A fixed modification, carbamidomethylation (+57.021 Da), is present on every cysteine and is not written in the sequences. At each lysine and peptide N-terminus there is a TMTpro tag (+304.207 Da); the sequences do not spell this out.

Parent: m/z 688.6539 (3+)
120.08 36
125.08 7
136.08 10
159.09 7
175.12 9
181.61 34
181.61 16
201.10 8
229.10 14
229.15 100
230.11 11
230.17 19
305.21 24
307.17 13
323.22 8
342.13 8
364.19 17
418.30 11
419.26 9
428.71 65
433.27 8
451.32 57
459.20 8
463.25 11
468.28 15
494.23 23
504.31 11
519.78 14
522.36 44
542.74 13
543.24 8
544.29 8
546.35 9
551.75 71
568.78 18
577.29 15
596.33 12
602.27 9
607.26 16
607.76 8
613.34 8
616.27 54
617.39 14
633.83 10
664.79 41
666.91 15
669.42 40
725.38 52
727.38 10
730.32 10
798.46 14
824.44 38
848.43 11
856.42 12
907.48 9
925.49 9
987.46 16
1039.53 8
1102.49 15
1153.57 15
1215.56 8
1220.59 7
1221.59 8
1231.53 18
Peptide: NGHNEMDEPMFTQPL (very high, 99%)
PTMs: only the fixed ones | Monoisotopic mass: 2062.9413 Da | Precursor mass error: -0.7 ppm | Explained intensity: 50% | Bonds covered: 10 of 14 | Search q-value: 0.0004 | Precursor neutral mass: 2062.940 Da | Specificity: one end was not made by the enzyme | Residues the ladder does not order: G2-H3, F11-Q13, P14-L15
Matched peaks: 229.15 y2+ | 551.75 b7++ | 428.71 b5++ | 616.27 b8++ | 664.79 b9++ | 120.08 Imm-F | 305.21 intact tag | 494.23 b6++ | 1231.53 b8+ | 364.19 b4++ | 607.26 b8-H2O++ | 987.46 b6+ | 1102.49 b7+ | 229.10 PM internal | 307.17 b3++ | 542.74 b7-H2O++ | 856.42 b5+ | 230.11 TQ internal | 730.32 b10++ | 727.38 b4+ | 419.26 b1+ | 613.34 b3+ | 607.76 b8-NH3++ | 342.13 DEP internal | 543.24 b7-NH3++ | 201.10 PM-CO internal

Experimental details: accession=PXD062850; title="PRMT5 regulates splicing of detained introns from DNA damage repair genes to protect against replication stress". Taxon: Homo sapiens. Experimental condition: material: Merkel cell carcinoma cells. The digesting enzyme was trypsin. The mass spectrometer used was Orbitrap Eclipse, with HCD as the fragmentation method.